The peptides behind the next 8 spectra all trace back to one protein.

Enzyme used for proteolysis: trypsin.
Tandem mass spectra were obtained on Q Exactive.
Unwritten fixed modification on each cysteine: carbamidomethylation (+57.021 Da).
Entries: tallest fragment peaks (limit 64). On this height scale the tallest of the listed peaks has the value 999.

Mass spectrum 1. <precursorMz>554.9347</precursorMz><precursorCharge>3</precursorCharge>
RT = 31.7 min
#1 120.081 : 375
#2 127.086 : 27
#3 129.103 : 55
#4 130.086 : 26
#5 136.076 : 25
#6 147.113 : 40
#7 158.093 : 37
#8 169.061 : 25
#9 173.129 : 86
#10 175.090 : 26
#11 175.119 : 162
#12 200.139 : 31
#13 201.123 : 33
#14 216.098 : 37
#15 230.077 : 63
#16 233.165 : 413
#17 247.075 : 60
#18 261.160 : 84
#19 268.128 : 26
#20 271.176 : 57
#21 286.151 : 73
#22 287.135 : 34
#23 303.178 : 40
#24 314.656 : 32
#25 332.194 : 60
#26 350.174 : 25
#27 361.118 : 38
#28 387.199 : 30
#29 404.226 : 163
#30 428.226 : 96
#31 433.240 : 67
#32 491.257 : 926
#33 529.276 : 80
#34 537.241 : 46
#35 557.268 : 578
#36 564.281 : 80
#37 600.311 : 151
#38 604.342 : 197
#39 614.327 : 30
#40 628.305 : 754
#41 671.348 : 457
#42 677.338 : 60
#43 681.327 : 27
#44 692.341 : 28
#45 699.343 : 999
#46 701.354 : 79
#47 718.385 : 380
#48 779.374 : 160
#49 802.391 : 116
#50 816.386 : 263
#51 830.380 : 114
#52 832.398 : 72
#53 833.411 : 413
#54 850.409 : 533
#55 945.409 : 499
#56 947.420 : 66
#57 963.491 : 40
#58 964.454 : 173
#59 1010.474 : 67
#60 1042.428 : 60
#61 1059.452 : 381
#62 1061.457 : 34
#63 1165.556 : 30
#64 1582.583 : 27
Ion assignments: 175.119 [y1], 303.178 [y2], 404.226 [y3], 491.257 [y4], 604.342 [y5], 718.385 [y6], 833.411 [y7], 964.454 [y8], 286.151 [b2], 428.226 [b4], 557.268 [b5], 628.305 [b6], 314.656 [b6++], 699.343 [b7], 350.174 [b7++], 830.380 [b8], 945.409 [b9], 1059.452 [b10], 158.093 [y1-NH3], 387.199 [y3-NH3], 701.354 [y6-NH3], 816.386 [y7-NH3], 947.420 [y8-NH3], 681.327 [b7-H2O], 1042.428 [b10-NH3], 529.276 [a5], 600.311 [a6], 671.348 [a7], 802.391 [a8], 173.129 [int IS-CO], 201.123 [int IS], 230.077 [int DN], 247.075 [int MD], 361.118 [int MDN]
ID: REAAEAAMDNISTQR
Reliability: 99%
Another precursor seems to contribute: FIASQMTNAK [z=2] - 147.113 [y1], 261.160 [b2], 332.194 [y3], 433.240 [y4], 564.281 [y5], 692.341 [y6], 779.374 [b7], 850.409 [y8], 963.491 [y9]

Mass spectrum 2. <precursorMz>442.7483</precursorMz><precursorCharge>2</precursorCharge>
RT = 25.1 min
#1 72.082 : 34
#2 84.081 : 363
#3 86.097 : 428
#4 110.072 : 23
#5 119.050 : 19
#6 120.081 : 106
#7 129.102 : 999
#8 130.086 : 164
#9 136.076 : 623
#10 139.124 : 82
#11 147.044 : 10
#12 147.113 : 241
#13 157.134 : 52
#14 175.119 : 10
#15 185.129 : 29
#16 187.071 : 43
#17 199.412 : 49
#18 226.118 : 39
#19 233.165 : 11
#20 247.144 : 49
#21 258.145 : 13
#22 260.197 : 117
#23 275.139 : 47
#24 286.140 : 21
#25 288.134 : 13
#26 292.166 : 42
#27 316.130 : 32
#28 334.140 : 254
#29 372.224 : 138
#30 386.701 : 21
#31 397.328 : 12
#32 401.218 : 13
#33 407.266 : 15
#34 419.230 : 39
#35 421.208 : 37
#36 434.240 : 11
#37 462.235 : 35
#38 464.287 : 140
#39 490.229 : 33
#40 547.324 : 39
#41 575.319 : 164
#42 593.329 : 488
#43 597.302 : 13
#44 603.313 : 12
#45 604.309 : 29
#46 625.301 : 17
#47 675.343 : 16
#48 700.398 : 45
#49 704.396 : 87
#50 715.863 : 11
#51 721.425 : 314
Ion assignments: 147.113 [y1], 260.197 [y2], 407.266 [y3], 464.287 [y4], 593.329 [y5], 721.425 [y6], 292.166 [b2], 421.208 [b3], 625.301 [b5], 129.102 [y1-H2O], 130.086 [y1-NH3], 575.319 [y5-H2O], 704.396 [y6-NH3], 275.139 [b2-NH3], 597.302 [a5], 187.071 [int EG], 258.145 [int KE], 316.130 [int EGF-H2O], 334.140 [int EGF], 462.235 [int KEGF], 84.081 [immonium K-NH3], 86.097 [immonium L/I], 120.081 [immonium F], 136.076 [immonium Y]
ID: YKEGFIK
Reliability: 99%

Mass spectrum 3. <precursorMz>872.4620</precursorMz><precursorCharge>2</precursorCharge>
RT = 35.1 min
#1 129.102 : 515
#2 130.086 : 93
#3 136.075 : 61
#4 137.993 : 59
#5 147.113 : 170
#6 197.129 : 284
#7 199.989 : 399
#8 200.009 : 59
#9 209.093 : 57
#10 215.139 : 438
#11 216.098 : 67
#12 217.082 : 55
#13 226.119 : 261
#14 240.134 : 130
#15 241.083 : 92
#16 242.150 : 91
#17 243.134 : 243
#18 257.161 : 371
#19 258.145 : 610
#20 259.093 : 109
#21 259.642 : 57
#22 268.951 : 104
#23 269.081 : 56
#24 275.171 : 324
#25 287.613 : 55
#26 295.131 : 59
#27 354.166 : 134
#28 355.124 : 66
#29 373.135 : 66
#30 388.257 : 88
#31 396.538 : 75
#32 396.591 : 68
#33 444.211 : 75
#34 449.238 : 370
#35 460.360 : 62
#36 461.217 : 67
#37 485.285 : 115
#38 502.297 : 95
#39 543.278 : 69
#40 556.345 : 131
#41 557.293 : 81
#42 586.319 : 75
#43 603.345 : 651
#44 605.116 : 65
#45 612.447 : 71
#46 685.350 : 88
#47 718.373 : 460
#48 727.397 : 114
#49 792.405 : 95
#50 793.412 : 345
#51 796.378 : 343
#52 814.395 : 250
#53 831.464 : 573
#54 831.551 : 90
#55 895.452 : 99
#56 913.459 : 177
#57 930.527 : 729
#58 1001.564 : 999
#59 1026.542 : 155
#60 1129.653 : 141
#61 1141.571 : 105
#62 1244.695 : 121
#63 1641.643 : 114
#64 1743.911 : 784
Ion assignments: 147.113 [y1], 275.171 [y2], 388.257 [y3], 502.297 [y4], 603.345 [y5], 718.373 [y6], 831.464 [y7], 930.527 [y8], 1001.564 [y9], 1129.653 [y10], 243.134 [b2], 814.395 [b7], 913.459 [b8], 1026.542 [b9], 1141.571 [b10], 129.102 [y1-H2O], 130.086 [y1-NH3], 257.161 [y2-H2O], 258.145 [y2-NH3], 586.319 [y5-NH3], 354.166 [b3-H2O], 796.378 [b7-H2O], 895.452 [b8-H2O], 215.139 [a2], 1743.911 [parent], 216.098 [int TN], 217.082 [int DT], 241.083 [int EE-H2O], 242.150 [int IQ], 259.093 [int EE], 355.124 [int EEN-H2O], 373.135 [int EEN], 444.211 [int IDTN]
ID: ELEENKAVIDTNIQK
Reliability: 99%

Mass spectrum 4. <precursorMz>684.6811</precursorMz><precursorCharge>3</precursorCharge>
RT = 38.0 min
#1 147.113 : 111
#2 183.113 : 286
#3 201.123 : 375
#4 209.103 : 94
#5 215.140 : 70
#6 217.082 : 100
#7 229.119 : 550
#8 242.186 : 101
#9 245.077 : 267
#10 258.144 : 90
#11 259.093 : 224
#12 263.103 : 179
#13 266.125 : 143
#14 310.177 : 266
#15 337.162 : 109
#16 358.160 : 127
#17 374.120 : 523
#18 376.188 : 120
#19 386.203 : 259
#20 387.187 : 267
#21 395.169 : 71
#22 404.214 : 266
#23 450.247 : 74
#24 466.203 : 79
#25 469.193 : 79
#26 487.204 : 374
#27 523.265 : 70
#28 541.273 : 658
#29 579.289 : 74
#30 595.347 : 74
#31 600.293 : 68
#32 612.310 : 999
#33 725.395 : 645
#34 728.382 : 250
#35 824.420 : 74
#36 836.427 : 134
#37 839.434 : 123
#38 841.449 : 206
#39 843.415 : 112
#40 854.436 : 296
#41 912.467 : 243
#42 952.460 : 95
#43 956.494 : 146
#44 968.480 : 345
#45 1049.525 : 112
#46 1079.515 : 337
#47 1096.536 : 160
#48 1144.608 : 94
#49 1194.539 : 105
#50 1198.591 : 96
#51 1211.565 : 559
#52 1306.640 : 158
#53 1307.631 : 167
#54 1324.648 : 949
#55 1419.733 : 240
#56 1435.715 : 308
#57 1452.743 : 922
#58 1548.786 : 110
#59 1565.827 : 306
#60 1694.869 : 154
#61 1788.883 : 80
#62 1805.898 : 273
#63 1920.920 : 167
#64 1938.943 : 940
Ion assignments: 147.113 [y1], 404.214 [y3], 541.273 [y4], 612.310 [y5], 725.395 [y6], 854.436 [y7], 968.480 [y8], 1096.536 [y9], 1211.565 [y10], 1324.648 [y11], 1452.743 [y12], 1565.827 [y13], 1694.869 [y14], 912.467 [y15++], 1938.943 [y16], 229.119 [b2], 358.160 [b3], 487.204 [b4], 600.293 [b5], 728.382 [b6], 956.494 [b8], 1198.591 [b10], 258.144 [y2-H2O], 386.203 [y3-H2O], 387.187 [y3-NH3], 523.265 [y4-H2O], 836.427 [y7-H2O], 1079.515 [y9-NH3], 1194.539 [y10-NH3], 1306.640 [y11-H2O], 1307.631 [y11-NH3], 1435.715 [y12-NH3], 839.434 [y14-NH3++], 1805.898 [y15-H2O], 1920.920 [y16-H2O], 469.193 [b4-H2O], 201.123 [a2], 209.103 [int AH], 217.082 [int DE-CO], 242.186 [int IK], 245.077 [int DE], 259.093 [int EE], 266.125 [int HQ], 337.162 [int AHQ], 374.120 [int DEE], 395.169 [int HQE], 450.247 [int IAHQ], 466.203 [int AHQE]
ID: LDEEIKLDQNEIAHQEK
Reliability: 99%

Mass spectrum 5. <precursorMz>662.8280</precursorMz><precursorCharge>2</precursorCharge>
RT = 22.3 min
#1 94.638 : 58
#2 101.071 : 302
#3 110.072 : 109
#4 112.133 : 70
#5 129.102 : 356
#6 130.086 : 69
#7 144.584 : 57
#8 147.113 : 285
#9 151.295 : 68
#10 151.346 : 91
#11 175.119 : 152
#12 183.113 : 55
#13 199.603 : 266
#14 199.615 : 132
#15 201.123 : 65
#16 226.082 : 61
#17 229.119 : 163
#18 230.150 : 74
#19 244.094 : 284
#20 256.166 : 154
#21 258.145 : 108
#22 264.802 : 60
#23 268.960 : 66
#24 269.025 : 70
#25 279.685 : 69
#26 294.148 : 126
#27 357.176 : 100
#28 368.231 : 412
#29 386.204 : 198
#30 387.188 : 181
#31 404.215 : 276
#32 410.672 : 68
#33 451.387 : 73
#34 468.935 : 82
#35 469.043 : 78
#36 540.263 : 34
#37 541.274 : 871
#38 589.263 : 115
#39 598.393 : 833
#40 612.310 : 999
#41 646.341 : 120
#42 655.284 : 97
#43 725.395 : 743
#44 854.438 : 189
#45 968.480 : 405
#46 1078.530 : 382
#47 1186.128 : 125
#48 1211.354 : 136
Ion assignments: 147.113 [y1], 404.215 [y3], 541.274 [y4], 612.310 [y5], 725.395 [y6], 854.438 [y7], 968.480 [y8], 229.119 [b2], 357.176 [b3], 129.102 [y1-H2O], 130.086 [y1-NH3], 258.145 [y2-H2O], 386.204 [y3-H2O], 387.188 [y3-NH3], 1078.530 [y9-H2O], 540.263 [y9-NH3++], 201.123 [a2], 244.094 [int DQ], 101.071 [immonium Q], 110.072 [immonium H]
ID: LDQNEIAHQEK
Reliability: 99%

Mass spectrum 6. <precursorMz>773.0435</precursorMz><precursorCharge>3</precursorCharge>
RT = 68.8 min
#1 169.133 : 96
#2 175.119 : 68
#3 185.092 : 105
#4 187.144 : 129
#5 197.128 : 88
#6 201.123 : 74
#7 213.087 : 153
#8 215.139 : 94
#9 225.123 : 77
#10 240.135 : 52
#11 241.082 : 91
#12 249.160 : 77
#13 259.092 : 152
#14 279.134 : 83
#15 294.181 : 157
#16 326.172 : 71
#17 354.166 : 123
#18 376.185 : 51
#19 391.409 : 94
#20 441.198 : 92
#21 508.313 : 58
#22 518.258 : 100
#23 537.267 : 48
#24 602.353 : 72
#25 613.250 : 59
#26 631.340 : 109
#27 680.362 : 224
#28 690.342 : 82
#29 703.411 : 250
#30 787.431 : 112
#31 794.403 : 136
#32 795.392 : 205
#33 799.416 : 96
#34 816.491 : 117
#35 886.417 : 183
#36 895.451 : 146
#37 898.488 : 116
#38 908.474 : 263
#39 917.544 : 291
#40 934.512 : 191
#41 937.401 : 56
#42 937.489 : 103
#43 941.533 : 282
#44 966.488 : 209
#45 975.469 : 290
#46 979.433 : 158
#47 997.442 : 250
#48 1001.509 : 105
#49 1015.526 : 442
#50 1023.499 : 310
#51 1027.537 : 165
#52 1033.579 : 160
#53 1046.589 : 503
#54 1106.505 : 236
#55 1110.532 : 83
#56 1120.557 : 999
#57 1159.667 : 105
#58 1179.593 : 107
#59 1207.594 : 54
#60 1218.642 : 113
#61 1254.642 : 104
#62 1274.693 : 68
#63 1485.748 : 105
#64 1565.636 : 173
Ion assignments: 294.181 [y2], 508.313 [y4], 680.362 [y6], 795.392 [y7], 908.474 [y8], 1023.499 [y9], 1120.557 [y10], 1207.594 [y11], 225.123 [b2], 354.166 [b3], 997.442 [b8], 1110.532 [b9], 979.433 [b8-H2O], 197.128 [a2], 326.172 [a3], 441.198 [int PDLD], 613.250 [int PDLDGD]
ID: [Gln->pyro-Glu]-QLEEEEKQLSPDLDGDTLFK
Reliability: 99%

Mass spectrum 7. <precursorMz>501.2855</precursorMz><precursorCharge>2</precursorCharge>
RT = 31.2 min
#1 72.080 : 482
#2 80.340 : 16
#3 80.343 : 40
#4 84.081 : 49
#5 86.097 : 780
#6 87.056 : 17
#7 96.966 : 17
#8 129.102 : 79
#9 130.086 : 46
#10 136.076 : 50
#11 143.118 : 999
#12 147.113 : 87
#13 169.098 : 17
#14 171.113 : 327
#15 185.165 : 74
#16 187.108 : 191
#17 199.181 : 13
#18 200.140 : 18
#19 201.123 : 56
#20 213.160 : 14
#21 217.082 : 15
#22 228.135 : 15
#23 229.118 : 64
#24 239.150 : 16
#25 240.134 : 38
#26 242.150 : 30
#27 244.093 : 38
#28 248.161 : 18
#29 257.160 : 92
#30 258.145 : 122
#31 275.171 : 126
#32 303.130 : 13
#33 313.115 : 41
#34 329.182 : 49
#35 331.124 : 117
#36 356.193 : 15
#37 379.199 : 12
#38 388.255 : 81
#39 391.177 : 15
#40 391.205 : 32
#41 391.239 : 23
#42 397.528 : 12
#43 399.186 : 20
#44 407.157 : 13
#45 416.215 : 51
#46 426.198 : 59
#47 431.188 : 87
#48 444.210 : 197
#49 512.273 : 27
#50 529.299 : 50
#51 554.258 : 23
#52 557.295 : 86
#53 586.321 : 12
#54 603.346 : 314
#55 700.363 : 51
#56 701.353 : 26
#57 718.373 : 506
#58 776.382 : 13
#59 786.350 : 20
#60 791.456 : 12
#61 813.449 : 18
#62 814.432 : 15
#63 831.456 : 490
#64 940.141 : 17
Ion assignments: 147.113 [y1], 275.171 [y2], 388.255 [y3], 603.346 [y5], 718.373 [y6], 831.456 [y7], 171.113 [b2], 129.102 [y1-H2O], 130.086 [y1-NH3], 257.160 [y2-H2O], 258.145 [y2-NH3], 586.321 [y5-NH3], 700.363 [y6-H2O], 701.353 [y6-NH3], 813.449 [y7-H2O], 814.432 [y7-NH3], 143.118 [a2], 185.165 [int VI-CO], 200.140 [int NI-CO], 201.123 [int ID-CO], 213.160 [int VI], 217.082 [int DT], 228.135 [int NI], 229.118 [int ID], 242.150 [int IQ], 313.115 [int DTN-H2O], 329.182 [int TNI], 331.124 [int DTN], 356.193 [int NIQ], 444.210 [int IDTN], 72.080 [immonium V], 84.081 [immonium K-NH3], 86.097 [immonium L/I], 87.056 [immonium N]
ID: AVIDTNIQK
Reliability: 99%

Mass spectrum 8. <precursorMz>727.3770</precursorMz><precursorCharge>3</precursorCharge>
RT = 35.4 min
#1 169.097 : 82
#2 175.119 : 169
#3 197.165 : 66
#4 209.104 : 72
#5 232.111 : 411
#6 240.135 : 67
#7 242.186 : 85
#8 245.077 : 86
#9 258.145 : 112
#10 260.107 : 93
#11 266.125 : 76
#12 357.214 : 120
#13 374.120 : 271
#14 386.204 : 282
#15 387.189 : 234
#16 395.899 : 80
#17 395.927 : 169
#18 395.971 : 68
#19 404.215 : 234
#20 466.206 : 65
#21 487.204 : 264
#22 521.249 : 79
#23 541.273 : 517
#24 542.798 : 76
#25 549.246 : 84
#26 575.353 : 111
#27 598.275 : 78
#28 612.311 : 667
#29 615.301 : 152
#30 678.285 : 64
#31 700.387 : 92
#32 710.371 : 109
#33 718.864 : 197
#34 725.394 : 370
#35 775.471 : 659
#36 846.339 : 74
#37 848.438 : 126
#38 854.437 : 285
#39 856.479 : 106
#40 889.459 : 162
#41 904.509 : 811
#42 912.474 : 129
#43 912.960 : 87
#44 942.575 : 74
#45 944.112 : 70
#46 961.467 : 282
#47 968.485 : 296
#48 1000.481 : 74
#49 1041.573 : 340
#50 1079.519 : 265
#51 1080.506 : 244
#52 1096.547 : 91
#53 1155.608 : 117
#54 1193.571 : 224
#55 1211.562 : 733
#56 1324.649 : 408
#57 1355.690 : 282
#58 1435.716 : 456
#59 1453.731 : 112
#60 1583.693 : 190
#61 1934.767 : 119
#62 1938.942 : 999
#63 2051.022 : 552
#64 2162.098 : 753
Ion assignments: 404.215 [y3], 541.273 [y4], 612.311 [y5], 725.394 [y6], 854.437 [y7], 968.485 [y8], 1096.547 [y9], 1211.562 [y10], 1324.649 [y11], 1938.942 [y16], 242.186 [b2], 357.214 [b3], 615.301 [b5], 856.479 [b7], 542.798 [b9++], 258.145 [y2-H2O], 386.204 [y3-H2O], 387.189 [y3-NH3], 1079.519 [y9-NH3], 1435.716 [y12-NH3], 961.467 [y16-NH3++], 598.275 [b5-NH3], 710.371 [b6-H2O], 209.104 [int AH], 245.077 [int DE], 266.125 [int HQ], 374.120 [int DEE], 466.206 [int AHQE], 487.204 [int LDEE]
ID: KLDEEIKLDQNEIAHQEK
Reliability: 99%

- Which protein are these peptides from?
  Nucleic acid-binding protein (FUT82_13300, A0A0B7GRU6, Treponema phagedenis).

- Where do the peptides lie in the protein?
  YKEGFIK (44-50), REAAEAAMDNISTQR (76-90), KLDEEIKLDQNEIAHQEK (122-139), LDEEIKLDQNEIAHQEK (123-139), LDQNEIAHQEK (129-139), ELEENKAVIDTNIQK (140-154), AVIDTNIQK (146-154), QLEEEEKQLSPDLDGDTLFK (161-180).

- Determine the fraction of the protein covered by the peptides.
  Coverage 28% (75/272 residues).